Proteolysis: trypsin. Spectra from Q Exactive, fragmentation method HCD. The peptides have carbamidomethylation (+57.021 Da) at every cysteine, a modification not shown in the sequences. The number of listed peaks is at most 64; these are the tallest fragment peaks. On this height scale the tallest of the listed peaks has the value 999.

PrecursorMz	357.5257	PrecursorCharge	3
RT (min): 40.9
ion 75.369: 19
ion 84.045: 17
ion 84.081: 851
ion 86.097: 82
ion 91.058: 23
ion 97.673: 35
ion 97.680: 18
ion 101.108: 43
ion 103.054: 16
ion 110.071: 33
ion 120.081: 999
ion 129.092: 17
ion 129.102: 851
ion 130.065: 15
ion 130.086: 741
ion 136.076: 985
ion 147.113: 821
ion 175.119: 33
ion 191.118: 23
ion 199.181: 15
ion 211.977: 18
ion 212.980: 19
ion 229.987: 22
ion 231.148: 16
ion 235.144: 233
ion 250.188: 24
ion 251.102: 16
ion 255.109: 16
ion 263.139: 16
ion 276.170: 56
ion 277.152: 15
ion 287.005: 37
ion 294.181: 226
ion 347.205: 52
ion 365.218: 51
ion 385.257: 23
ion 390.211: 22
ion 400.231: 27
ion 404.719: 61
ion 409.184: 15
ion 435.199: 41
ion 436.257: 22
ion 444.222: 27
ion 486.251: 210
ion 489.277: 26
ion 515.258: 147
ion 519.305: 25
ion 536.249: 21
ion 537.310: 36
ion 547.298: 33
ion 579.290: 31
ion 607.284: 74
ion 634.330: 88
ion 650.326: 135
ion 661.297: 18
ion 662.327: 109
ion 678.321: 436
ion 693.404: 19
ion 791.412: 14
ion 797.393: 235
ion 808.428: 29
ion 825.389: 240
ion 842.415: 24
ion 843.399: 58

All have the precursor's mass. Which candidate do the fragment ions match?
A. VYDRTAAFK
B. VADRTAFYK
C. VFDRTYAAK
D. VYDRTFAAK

A, peptide VYDRTAAFK. Matches (b and y ions) = 11 for A, 2 for B, 3 for C and 9 for D.

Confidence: 0.99
What each peak is:
m/z 84.081: imm(K-NH3)
m/z 101.108: imm(K)
m/z 120.081: imm(F)
m/z 129.102: y1-H2O
m/z 130.086: y1-NH3
m/z 136.076: imm(Y)
m/z 147.113: y1
m/z 235.144: a2
m/z 263.139: b2
m/z 276.170: y2-H2O
m/z 277.152: y2-NH3
m/z 294.181: y2
m/z 347.205: y6++
m/z 365.218: y3
m/z 400.231: internal RTAA
m/z 404.719: y7++
m/z 435.199: internal YDR
m/z 436.257: y4
m/z 444.222: internal DRTA
m/z 486.251: y8++
m/z 536.249: internal YDRT
m/z 537.310: y5
m/z 693.404: y6
m/z 791.412: y7-NH3
m/z 808.428: y7